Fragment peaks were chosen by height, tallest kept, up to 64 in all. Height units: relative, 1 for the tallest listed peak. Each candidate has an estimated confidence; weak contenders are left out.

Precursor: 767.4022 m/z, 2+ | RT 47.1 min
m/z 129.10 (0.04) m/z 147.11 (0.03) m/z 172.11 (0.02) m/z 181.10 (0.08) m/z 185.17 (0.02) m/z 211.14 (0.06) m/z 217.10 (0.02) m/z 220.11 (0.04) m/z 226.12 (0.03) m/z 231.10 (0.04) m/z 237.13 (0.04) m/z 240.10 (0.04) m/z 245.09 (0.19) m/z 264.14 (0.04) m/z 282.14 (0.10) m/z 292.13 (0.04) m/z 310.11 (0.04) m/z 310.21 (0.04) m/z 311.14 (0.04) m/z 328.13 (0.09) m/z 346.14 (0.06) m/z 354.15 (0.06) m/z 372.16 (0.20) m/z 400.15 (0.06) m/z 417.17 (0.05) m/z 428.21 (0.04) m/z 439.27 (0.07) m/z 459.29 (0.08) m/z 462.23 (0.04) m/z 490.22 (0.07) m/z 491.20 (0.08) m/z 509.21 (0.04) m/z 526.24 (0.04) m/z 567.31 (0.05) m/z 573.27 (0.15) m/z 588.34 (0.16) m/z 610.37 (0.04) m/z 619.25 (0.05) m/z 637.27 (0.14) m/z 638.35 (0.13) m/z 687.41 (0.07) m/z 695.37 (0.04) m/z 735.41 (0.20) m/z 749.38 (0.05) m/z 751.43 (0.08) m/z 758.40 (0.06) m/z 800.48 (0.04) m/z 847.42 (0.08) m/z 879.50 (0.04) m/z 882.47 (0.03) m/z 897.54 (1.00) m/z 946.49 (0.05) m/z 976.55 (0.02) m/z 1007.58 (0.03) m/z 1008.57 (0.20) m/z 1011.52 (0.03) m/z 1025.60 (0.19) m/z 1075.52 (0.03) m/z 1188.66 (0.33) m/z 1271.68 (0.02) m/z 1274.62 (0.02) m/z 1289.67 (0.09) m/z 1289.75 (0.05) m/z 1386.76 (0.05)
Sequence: M[Oxidation]PTYQPLVEQAIK (prob. 99%)
Modifications: oxidation on M1 | Molecular formula: C69H112N16O21S | Monoisotopic mass: 1532.7909 Da | Error: -0.7 ppm | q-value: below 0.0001 | Precursor neutral mass: 1532.790 Da | Residues whose order the peaks leave open: Q10-A11
Peak identities: 147.11 y1, 181.10 b2-CH4SO, 211.14 int PL, 217.10 a2, 245.09 b2, 264.14 int YQ-CO, 282.14 b3-CH4SO, 292.13 int YQ, 310.21 int PLV, 328.13 b3-H2O, 346.14 b3, 459.29 y4, 491.20 b4-H2O, 509.21 b4, 573.27 b5-CH4SO, 588.34 y5, 619.25 b5-H2O, 637.27 b5, 638.35 int PLVEQA, 687.41 y6, 735.41 prec-CH4SO 2+, 758.40 prec-H2O 2+, 800.48 y7, 847.42 b7, 882.47 b8-CH4SO, 897.54 y8, 946.49 b8, 1007.58 y9-H2O, 1008.57 y9-NH3, 1011.52 b9-CH4SO, 1025.60 y9, 1075.52 b9, 1188.66 y10, 1271.68 y11-H2O, 1274.62 b11, 1386.76 y12

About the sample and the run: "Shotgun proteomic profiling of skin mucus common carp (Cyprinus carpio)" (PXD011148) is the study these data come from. This one is from Cyprinus carpio. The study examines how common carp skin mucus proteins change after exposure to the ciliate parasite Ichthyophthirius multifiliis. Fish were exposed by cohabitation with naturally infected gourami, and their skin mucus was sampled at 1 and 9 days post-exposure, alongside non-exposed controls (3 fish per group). The sample: material: skin mucus; treatment: Ichthyophthirius multifiliis exposure by cohabitation; time: 9 days post-exposure; group: exposed 9 days. Cleaved with trypsin. Source instrument: TripleTOF 5600.